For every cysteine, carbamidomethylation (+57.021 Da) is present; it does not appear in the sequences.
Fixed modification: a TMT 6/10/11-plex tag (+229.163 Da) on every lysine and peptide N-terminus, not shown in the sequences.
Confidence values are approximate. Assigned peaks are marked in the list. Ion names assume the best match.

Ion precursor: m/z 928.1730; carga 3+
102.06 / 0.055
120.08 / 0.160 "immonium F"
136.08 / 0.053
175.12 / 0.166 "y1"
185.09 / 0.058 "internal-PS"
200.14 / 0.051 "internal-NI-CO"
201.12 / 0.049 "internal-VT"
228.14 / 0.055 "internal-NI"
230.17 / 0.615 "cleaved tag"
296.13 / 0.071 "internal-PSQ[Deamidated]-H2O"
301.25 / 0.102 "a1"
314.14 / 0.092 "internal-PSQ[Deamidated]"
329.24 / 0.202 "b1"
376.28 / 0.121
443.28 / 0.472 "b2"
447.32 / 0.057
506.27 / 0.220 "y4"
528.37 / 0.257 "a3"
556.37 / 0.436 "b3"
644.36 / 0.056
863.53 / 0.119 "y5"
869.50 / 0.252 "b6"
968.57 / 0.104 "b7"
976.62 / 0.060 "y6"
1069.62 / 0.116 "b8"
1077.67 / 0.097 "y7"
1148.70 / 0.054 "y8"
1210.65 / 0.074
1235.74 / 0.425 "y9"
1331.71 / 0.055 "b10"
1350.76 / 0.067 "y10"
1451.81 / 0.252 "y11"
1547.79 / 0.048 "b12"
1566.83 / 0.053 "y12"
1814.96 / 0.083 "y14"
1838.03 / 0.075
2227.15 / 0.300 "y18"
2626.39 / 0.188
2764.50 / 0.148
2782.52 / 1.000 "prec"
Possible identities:
#1 VNIPSQ[Deamidated]VTFDTDSATIKPSFR [strong]
Molecular formula: C119[13C]8H202N28[15N]2O39; Theoretical neutral mass: 2781.4955 Da; Error: +0.6 ppm; Matched intensity: 88%; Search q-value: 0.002; Protein: OmpA family protein (H16_A2944, Q0K7K1); Species: Cupriavidus necator

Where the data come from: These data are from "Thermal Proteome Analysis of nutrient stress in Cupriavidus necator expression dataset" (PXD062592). The sample analysed here came from Cupriavidus necator H16. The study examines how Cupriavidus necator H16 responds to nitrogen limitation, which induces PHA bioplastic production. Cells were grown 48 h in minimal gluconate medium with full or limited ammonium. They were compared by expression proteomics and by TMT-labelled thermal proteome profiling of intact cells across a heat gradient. Sample details: strain: H16; material: cells. The proteins underwent trypsin digestion. MS/MS acquired on Q Exactive. Fragments with a clear isotope pattern were recalculated as singly charged ions.